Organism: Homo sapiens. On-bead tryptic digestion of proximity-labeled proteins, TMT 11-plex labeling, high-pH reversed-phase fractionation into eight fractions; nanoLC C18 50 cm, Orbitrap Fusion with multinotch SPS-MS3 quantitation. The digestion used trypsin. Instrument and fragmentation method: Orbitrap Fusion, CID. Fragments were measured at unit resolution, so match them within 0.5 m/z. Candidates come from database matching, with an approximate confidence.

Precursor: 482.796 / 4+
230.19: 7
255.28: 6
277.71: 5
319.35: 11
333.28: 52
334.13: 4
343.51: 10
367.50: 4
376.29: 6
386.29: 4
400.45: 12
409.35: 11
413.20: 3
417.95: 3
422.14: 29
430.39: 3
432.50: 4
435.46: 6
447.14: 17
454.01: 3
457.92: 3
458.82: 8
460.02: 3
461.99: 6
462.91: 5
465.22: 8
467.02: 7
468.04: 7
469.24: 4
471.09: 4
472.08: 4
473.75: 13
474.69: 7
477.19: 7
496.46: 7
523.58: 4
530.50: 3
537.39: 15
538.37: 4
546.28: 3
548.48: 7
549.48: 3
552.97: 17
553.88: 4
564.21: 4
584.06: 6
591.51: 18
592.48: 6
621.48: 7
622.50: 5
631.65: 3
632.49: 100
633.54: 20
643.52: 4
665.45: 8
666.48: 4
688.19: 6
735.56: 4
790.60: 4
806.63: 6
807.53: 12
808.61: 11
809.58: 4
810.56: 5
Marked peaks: 376.29 -> y(1) +K(+229.16), 447.14 -> y(2) +A, 632.49 -> y(9) 2+, 422.14 -> y(9) 3+, 537.39 -> b(3) +(+229.16)-HGL, 665.45 -> b(4) +Q, 333.28 -> b(4) 2+, 473.75 -> b(7) 2+ +PAL, 538.37 -> b(3) isotope, 666.48 -> b(4) isotope
Likeliest peptide: (+229.16)-HGLQPALLVHWAK(+229.16)
Certainty: 99%
Modifications: a TMT 6/10/11-plex tag on the N-terminus and a TMT 6/10/11-plex tag on K13; Formula: C86[13C]8H148N22[15N]2O19; Monoisotopic mass: 1927.1562 Da; Explained intensity: 42%; Backbone bonds with an ion: 5 of 12; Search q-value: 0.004